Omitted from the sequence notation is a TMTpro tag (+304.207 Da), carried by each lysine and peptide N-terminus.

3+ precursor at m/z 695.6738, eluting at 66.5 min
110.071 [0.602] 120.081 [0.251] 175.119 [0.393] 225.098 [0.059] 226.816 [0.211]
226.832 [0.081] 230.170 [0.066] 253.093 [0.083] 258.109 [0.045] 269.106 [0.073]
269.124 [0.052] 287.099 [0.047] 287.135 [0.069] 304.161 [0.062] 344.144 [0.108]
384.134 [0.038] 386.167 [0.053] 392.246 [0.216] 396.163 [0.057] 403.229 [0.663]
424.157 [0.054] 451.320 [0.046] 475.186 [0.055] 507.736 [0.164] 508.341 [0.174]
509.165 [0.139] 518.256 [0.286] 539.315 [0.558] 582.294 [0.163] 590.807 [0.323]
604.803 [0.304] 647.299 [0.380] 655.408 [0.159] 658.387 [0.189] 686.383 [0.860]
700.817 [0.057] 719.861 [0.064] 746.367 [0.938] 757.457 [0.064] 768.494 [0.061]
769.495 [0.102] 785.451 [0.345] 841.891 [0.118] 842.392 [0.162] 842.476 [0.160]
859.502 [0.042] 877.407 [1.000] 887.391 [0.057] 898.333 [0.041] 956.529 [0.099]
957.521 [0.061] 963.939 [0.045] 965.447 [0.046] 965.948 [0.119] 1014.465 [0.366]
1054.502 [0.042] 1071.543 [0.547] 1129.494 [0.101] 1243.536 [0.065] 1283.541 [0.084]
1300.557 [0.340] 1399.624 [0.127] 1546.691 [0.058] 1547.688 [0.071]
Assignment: SFFVGNDHMVEDVER - 99%
Modified residues: only the fixed ones; Matched intensity: 82%; Backbone bonds with an ion: 14 of 14; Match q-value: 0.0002; Precursor neutral mass: 2084.000 Da
Peak annotations:
110.071 [0.602] [imm(H)] 120.081 [0.251] [imm(F)] 175.119 [0.393] [y(1)] 225.098 [0.059] [int DH-28] 226.816 [0.211] [?]
226.832 [0.081] [?] 230.170 [0.066] [?] 253.093 [0.083] [int DH] 258.109 [0.045] [?] 269.106 [0.073] [int HM]
269.124 [0.052] [?] 287.099 [0.047] [int GND] 287.135 [0.069] [y(2)-17] 304.161 [0.062] [y(2)] 344.144 [0.108] [int VED]
384.134 [0.038] [int DHM] 386.167 [0.053] [int VGND] 392.246 [0.216] [b(1)] 396.163 [0.057] [?] 403.229 [0.663] [y(3)]
424.157 [0.054] [int GNDH] 451.320 [0.046] [?] 475.186 [0.055] [int MVED] 507.736 [0.164] [y(8)^2] 508.341 [0.174] [?]
509.165 [0.139] [?] 518.256 [0.286] [y(4)] 539.315 [0.558] [b(2)] 582.294 [0.163] [?] 590.807 [0.323] [?]
604.803 [0.304] [b(8)^2] 647.299 [0.380] [y(5)] 655.408 [0.159] [?] 658.387 [0.189] [a(3)] 686.383 [0.860] [b(3)]
700.817 [0.057] [?] 719.861 [0.064] [b(10)^2] 746.367 [0.938] [y(6)] 757.457 [0.064] [a(4)] 768.494 [0.061] [?]
769.495 [0.102] [?] 785.451 [0.345] [b(4)] 841.891 [0.118] [b(12)^2] 842.392 [0.162] [b(12)^2+i] 842.476 [0.160] [b(5)]
859.502 [0.042] [?] 877.407 [1.000] [y(7)] 887.391 [0.057] [?] 898.333 [0.041] [?] 956.529 [0.099] [?]
957.521 [0.061] [?] 963.939 [0.045] [?] 965.447 [0.046] [?] 965.948 [0.119] [?] 1014.465 [0.366] [y(8)]
1054.502 [0.042] [?] 1071.543 [0.547] [b(7)] 1129.494 [0.101] [y(9)] 1243.536 [0.065] [y(10)] 1283.541 [0.084] [y(11)-17]
1300.557 [0.340] [y(11)] 1399.624 [0.127] [y(12)] 1546.691 [0.058] [y(13)] 1547.688 [0.071] [y(13)+i]

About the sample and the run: Protease used: trypsin. Run on Orbitrap Fusion Lumos.